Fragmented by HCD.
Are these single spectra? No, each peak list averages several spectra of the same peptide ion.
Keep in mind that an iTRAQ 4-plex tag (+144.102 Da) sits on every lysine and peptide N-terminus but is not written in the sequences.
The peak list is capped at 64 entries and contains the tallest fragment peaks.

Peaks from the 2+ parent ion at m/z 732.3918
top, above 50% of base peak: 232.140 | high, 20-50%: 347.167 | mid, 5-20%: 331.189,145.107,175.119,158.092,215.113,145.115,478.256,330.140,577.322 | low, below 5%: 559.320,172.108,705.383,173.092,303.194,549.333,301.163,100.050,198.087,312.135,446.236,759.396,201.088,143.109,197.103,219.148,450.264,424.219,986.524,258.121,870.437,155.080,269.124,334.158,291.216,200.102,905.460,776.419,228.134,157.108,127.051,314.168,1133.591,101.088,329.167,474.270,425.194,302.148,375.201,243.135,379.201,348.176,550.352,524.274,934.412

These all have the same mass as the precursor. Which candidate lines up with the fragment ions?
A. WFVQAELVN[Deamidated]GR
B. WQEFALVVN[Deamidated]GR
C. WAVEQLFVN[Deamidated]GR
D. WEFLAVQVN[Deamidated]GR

A

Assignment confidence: 99%
Fragment annotation: 145.107 [tag ion] | 157.108 [y1-H2O] | 158.092 [y1-NH3] | 172.108 [internal-QA-CO] | 173.092 [internal-AE-CO] | 175.119 [y1] | 200.102 [internal-QA] | 201.088 [internal-AE] | 215.113 [y2-NH3] | 228.134 [internal-VQ] | 232.140 [y2] | 243.135 [internal-EL] | 303.194 [a1] | 314.168 [internal-AEL] | 330.140 [y3-NH3] | 331.189 [b1] | 347.167 [y3] | 348.176 [y3 iso1] | 375.201 [internal-FVQ] | 446.236 [y4] | 450.264 [a2] | 478.256 [b2] | 549.333 [a3] | 559.320 [y5] | 577.322 [b3] | 705.383 [b4] | 759.396 [y7] | 776.419 [b5] | 870.437 [y8-NH3] | 905.460 [b6] | 986.524 [y9] | 1133.591 [y10]